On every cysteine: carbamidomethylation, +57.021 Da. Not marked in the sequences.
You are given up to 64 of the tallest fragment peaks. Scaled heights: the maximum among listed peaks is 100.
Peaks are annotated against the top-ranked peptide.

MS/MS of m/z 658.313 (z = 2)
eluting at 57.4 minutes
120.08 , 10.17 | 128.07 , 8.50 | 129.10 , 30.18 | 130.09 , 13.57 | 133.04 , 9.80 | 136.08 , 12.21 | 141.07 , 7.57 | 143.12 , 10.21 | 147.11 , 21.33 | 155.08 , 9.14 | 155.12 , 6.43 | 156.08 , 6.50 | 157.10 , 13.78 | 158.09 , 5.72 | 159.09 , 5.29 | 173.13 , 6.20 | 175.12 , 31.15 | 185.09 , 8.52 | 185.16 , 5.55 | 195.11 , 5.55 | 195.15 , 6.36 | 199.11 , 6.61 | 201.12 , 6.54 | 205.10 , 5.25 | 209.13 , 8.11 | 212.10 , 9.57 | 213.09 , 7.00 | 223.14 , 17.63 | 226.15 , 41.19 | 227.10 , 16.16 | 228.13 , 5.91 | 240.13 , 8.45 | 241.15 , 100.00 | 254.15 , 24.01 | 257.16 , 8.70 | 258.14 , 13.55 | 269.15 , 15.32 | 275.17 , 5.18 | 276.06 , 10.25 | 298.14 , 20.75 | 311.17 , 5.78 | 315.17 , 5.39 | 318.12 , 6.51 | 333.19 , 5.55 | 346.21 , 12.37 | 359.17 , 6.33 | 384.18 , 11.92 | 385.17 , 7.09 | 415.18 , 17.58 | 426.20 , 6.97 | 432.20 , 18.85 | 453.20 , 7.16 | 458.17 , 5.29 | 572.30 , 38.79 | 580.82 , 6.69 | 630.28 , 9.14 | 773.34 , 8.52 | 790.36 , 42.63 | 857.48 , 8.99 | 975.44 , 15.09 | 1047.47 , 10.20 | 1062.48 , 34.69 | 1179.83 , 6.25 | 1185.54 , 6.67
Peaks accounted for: y6 at 790.36, a2 at 226.15, y9 at 1062.48, y1 at 175.12, b2 at 254.15, y3 at 432.20, y3-NH3 at 415.18, y8 at 975.44, LSG internal at 258.14, F immonium at 120.08, C(cam) immonium at 133.04, y6-NH3 at 773.34, LSG-H2O internal at 240.13, b1 at 141.07, y2-NH3 at 318.12, PNF internal at 359.17, y1-NH3 at 158.09
Best hit: (+26.02)-NLSGQPNFPCR [85%]; else something unlisted [15%]
Mods: an acetaldehyde adduct on the N-terminus
Calculated monoisotopic mass: 1314.6139 Da
Bonds covered: 6 of 10
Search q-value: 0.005
From protein: Transmembrane 9 superfamily member 3 (TM9SF3, Q9HD45)
Residues: 419-429
Measured neutral mass: 1314.611 Da

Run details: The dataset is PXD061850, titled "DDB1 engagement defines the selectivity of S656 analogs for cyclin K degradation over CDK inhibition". The sample was sourced from Homo sapiens. The digestion used trypsin. The fragmentation method was HCD, and the measurements were made on Q Exactive HF.